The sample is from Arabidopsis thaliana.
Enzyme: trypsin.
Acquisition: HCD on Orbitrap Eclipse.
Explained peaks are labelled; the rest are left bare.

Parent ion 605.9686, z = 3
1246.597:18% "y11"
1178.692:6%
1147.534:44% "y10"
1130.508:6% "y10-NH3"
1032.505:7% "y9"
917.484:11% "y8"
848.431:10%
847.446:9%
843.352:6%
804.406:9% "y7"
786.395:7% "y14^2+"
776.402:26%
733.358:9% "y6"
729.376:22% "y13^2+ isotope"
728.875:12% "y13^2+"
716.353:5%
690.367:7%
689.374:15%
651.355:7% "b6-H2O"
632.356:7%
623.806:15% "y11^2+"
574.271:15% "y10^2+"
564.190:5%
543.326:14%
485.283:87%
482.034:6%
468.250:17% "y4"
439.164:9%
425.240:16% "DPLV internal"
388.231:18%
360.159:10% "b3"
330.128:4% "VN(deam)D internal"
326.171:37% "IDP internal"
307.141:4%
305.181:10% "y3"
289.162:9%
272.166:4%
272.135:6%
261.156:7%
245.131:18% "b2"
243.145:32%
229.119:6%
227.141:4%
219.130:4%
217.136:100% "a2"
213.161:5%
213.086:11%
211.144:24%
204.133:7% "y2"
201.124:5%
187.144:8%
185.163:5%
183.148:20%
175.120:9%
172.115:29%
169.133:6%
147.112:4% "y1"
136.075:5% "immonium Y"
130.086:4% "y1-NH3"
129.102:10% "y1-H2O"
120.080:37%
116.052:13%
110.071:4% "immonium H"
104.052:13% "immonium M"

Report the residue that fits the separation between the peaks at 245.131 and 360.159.
A gap of 115.028 fits aspartate (D), residue mass 115.027.

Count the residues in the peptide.
It has 16 residues.

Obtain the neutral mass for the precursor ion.
Neutral mass = 3 × (m/z − 1.00728) = 1814.884 Da.

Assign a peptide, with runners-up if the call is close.
#1 MIDPLVN(deam)DLAQHYTGK (very high)

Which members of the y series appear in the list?
y1, y2, y3, y4, y6, y7, y8, y9, y10, y11, y13 and y14.

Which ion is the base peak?
m/z 217.136 is labelled a2, which refers to the first 2 residues (MI), charge 1+, minus CO.

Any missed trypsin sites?
Missed sites: 0.

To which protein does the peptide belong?
Thioredoxin M2, chloroplastic (TRXM2, Q9SEU8), residues 115 to 130; it is shared, with other genes numbering 4.